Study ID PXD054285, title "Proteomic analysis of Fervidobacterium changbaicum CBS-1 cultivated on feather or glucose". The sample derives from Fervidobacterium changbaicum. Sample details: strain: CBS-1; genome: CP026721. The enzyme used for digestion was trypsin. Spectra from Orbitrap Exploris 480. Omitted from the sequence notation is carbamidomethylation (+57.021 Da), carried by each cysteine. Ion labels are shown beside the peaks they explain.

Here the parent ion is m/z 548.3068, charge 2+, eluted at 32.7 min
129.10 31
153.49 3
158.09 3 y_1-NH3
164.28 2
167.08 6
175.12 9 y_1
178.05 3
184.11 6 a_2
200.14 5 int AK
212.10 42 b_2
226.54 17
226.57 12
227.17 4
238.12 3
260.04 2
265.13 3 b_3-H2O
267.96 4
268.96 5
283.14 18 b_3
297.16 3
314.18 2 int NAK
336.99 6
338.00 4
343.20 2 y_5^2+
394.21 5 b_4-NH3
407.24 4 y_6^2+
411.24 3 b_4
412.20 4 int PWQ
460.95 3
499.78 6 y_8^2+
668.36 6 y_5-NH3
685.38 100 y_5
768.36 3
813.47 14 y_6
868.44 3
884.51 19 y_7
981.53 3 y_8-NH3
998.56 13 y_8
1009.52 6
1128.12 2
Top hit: PNAKPWQVR (confidence 0.99)
Modified residues: none | Calculated mass: 1094.5985 Da | Mass error: +0.5 ppm | Backbone bonds with an ion: 5 of 8 | Taxon: Fervidobacterium changbaicum | Observed mass: 1094.599 Da | Order taken from the database: P5-V8